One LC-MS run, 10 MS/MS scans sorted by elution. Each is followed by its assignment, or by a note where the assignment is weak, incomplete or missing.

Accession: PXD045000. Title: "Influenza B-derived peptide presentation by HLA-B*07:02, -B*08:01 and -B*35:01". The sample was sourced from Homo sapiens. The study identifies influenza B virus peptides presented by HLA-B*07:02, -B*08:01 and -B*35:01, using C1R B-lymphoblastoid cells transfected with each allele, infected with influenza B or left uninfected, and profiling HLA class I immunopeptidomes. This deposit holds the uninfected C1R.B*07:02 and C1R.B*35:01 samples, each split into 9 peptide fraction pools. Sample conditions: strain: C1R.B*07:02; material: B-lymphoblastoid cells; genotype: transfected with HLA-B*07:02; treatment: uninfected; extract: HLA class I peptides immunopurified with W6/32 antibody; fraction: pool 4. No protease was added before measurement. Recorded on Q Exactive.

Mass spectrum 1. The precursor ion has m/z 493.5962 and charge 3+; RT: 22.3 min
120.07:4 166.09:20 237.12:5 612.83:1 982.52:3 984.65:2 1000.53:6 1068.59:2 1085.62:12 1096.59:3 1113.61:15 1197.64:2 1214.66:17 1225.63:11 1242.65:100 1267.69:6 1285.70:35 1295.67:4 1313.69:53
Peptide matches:
#1 KPRSSRNSSIEAF [0.90]
Modified residues: none
Explained intensity: 93%
Protein match: tRNA (cytidine(32)/guanosine(34)-2'-O)-methyltransferase (FTSJ1, Q9UET6)
Position in protein: 181-193
Organism: Homo sapiens
Observed mass: 1477.767 Da
Annotation:
166.09,y1
237.12,y2
612.83,b11-H2O^2+
982.52,b9-H2O
1000.53,b9
1085.62,a10
1096.59,b10-NH3
1113.61,b10
1214.66,a11
1225.63,b11-NH3
1242.65,b11
1285.70,a12
1313.69,b12

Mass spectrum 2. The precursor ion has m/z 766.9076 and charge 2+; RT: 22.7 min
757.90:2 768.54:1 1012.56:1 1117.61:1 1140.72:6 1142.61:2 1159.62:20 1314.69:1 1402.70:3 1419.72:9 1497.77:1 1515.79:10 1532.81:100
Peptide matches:
#1 IPFHSEGRHPRSL [0.60]
Observed mass: 1531.801 Da
Annotation:
757.90,p-H2O^2+
1314.69,b11
1402.70,y12-NH3
1419.72,y12
1532.81,p

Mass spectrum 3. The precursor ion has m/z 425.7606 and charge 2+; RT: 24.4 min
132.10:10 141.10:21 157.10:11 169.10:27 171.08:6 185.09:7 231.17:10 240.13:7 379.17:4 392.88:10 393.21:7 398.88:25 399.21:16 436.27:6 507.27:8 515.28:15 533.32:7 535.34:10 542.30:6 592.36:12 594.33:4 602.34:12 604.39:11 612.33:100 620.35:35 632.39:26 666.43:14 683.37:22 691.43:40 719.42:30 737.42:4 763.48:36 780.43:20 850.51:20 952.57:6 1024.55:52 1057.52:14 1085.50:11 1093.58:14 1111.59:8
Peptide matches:
#1 SPGHKIVL [0.99]
Modified residues: none
Explained intensity: 41%
Protein match: Trafficking protein particle complex subunit 10 (TRAPPC10, P48553)
Position in protein: 573-580
Organism: Homo sapiens
Observed mass: 849.507 Da
Annotation:
132.10,y1
157.10,a2
185.09,b2
231.17,y2
379.17,b4
436.27,GHKI internal
507.27,b5
533.32,PGHKI internal
592.36,a6
602.34,b6-H2O
620.35,b6
632.39,PGHKIV internal
666.43,y6
691.43,a7
719.42,b7
763.48,y7
850.51,p

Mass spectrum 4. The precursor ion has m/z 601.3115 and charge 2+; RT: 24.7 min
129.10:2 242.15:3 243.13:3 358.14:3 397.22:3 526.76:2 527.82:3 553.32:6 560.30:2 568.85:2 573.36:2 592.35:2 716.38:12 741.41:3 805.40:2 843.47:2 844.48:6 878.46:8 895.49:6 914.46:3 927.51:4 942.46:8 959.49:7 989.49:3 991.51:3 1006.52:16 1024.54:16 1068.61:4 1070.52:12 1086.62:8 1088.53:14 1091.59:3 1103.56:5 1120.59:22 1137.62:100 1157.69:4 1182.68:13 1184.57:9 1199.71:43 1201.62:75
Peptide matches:
#1 [-17.0265]-QVM[+15.9949]KYRHQL [0.90]
Modified residues: cyclisation to pyroglutamate on the N-terminus and oxidation on M3
Explained intensity: 39%
Protein match: Utrophin (UTRN, P46939)
Position in protein: 2085-2093
Organism: Homo sapiens
Observed mass: 1200.608 Da
Annotation:
242.15,y2-H2O
243.13,y2-NH3
358.14,b3
397.22,y3
526.76,b8-H2O^2+
553.32,y4
716.38,y5
741.41,b6-CH4SO
805.40,b6
844.48,y6
878.46,b7-CH4SO
914.46,a7
927.51,y7-CH4SO
942.46,b7
991.51,y7
1006.52,b8-CH4SO
1070.52,b8
1201.62,p

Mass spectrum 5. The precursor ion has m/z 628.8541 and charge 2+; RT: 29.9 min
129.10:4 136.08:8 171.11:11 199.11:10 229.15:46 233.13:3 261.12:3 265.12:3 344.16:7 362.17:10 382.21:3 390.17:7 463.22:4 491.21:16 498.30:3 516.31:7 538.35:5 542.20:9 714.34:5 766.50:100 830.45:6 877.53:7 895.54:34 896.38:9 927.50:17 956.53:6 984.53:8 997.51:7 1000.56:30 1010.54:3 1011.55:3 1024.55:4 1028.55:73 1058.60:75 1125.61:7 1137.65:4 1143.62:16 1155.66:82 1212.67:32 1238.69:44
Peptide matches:
#1 TPYEPKRGVPL [0.99]
Modified residues: none
Explained intensity: 75%
Protein match: Dihydropyrimidine dehydrogenase [NADP(+)] (DPYD, Q12882)
Position in protein: 1009-1019
Organism: Homo sapiens
Observed mass: 1255.694 Da
Annotation:
136.08,imm. Y
171.11,a2
199.11,b2
229.15,y2
233.13,PY-CO internal
261.12,PY internal
344.16,b3-H2O
362.17,b3
390.17,PYE internal
463.22,a4
491.21,b4
538.35,PKRGV internal
766.50,y7
877.53,y8-H2O
895.54,y8
1000.56,a9
1010.54,b9-H2O
1028.55,b9
1058.60,y9
1125.61,b10
1137.65,y10-H2O
1155.66,y10

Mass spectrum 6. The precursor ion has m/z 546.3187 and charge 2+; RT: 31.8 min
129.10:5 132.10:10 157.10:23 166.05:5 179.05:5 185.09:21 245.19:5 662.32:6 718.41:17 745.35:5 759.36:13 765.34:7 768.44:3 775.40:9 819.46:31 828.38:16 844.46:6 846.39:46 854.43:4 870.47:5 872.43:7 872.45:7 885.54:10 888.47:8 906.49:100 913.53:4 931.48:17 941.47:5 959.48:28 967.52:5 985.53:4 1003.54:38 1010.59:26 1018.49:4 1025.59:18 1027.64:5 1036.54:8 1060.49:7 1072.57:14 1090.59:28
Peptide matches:
#1 KPNFVVM[+15.9949]KL [0.45]
Observed mass: 1090.623 Da
Annotation:
132.10,y1
768.44,b7-CH4SO

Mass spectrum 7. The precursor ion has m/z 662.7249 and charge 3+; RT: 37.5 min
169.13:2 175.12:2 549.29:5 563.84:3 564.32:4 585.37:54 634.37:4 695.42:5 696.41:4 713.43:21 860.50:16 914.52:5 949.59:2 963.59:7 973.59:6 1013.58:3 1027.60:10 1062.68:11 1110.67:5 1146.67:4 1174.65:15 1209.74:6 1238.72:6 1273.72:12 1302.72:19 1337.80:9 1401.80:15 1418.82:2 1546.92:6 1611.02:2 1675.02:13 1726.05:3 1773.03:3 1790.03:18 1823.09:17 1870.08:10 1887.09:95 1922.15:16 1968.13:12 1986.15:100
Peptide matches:
#1 VPDKKKVAM[+15.9949]LFQPTVLR [0.99]
Modified residues: oxidation on M9
Explained intensity: 74%
Protein match: Immunoglobulin-like domain-containing receptor 2 (ILDR2, Q71H61)
Position in protein: 25-41
Organism: Homo sapiens
Observed mass: 1985.153 Da
Annotation:
169.13,a2
175.12,y1
563.84,b10^2+
585.37,y5
695.42,y6-H2O
713.43,y6
860.50,y7
973.59,y8
1013.58,b9
1209.74,b11-CH4SO
1337.80,b12-CH4SO
1401.80,b12
1418.82,y12
1546.92,y13
1611.02,y14-CH4SO
1675.02,y14
1726.05,y15-CH4SO
1790.03,y15
1823.09,y16-CH4SO
1870.08,y16-NH3
1887.09,y16
1986.15,p

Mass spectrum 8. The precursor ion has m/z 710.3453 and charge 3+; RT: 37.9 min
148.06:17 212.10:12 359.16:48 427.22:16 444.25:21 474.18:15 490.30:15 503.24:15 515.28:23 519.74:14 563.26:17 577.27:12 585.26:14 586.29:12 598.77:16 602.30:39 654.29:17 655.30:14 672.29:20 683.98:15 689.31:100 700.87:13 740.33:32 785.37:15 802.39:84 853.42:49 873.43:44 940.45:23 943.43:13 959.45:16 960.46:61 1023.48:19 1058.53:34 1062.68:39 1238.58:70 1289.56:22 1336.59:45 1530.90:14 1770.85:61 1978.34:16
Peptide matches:
#1 LPDNHYLSTQSALSKDPNE [0.99]
Modified residues: none
Explained intensity: 66%
Protein match: Green fluorescent protein (GFP, P42212)
Position in protein: 195-213
Organism: Aequorea victoria
Observed mass: 2128.014 Da
Annotation:
148.06,y1
212.10,PN internal
359.16,y3
427.22,b7^2+
444.25,LSKD internal
474.18,y4
577.27,b5
585.26,y5-NH3
655.30,b12-H2O^2+
672.29,y6-NH3
689.31,y6
740.33,b6
785.37,y7-NH3
802.39,y7
853.42,b7
873.43,y8
940.45,b8
943.43,y9-NH3
960.46,y9
1023.48,b9-H2O
1238.58,b11-H2O
1770.85,b16

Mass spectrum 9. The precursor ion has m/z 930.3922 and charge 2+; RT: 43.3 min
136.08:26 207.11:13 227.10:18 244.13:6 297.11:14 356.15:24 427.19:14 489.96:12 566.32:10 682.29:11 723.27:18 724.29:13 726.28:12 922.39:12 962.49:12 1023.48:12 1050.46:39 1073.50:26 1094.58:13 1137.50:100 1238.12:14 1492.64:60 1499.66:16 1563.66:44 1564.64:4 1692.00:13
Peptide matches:
#1 M[+15.9949]DSGYRPNLSPEEAYD [0.90]
Modified residues: oxidation on M1
Explained intensity: 69%
Protein match: Proteasome subunit beta type-8 (PSMB8, P28062)
Position in protein: 211-226
Organism: Homo sapiens
Observed mass: 1858.770 Da
Annotation:
136.08,imm. Y
227.10,PE internal
297.11,y2
356.15,PEE internal
682.29,b12^2+
723.27,y6
726.28,b6
1050.46,b9
1137.50,b10
1492.64,b13
1499.66,b14-CH4SO
1563.66,b14

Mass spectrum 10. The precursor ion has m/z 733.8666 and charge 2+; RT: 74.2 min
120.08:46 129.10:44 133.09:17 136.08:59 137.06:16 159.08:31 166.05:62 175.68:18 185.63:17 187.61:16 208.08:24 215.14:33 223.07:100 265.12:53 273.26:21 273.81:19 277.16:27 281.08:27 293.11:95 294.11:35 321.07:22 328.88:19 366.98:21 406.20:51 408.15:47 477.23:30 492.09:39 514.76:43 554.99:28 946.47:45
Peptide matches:
#1 EYILALNELNAGM[+15.9949] [0.98]
Modified residues: oxidation on M13
Explained intensity: 55%
Protein match: C-Maf-inducing protein (CMIP, Q8IY22)
Position in protein: 289-301
Organism: Homo sapiens
Observed mass: 1465.719 Da
Annotation:
136.08,imm. Y
159.08,y2-CH4SO
166.05,y1
223.07,y2
265.12,a2
277.16,YI internal
293.11,b2
294.11,y3
406.20,b3
408.15,y4
946.47,b8